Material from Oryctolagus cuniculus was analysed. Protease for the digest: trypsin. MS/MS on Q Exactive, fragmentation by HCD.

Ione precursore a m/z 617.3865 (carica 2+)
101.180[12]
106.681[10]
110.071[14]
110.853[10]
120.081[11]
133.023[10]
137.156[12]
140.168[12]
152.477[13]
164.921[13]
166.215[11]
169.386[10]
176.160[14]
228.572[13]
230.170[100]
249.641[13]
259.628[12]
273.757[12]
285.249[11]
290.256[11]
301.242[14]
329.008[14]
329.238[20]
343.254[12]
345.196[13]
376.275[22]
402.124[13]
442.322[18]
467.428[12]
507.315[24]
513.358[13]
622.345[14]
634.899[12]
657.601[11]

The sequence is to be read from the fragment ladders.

With a charge of 2+, the precursor at m/z 617.3865 amounts to 1232.758 Da as a neutral molecule.

Stepping through the y ions from the C-terminus, beginning from water plus a proton (19.018):
y1 376.275: +357.257 = K(+229.16)
y2 507.315: +131.040 = M
y3 622.345: +115.030 = D
Remaining mass between the last y ion and MH+: 611.42 = residues not identified by this step

b series, N-terminal residue first, counted from a proton (1.007):
b1 329.238: +328.231 = V with the terminal +229.16
b2 442.322: +113.084 = L/I
b3 513.358: +71.036 = A

Joining the ladders at b 513.358 and y 622.345: 99.07 = V

[+229.1629]-VLAVDMK[+229.1629], calculated mass 1232.757 Da, is the peptide that was matched. The ladders do not distinguish L from I.

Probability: 0.98
Identified fragments:
230.170 intact tag
301.242 a1+
329.238 b1+
376.275 y1+
442.322 b2+
507.315 y2+
513.358 b3+
622.345 y3+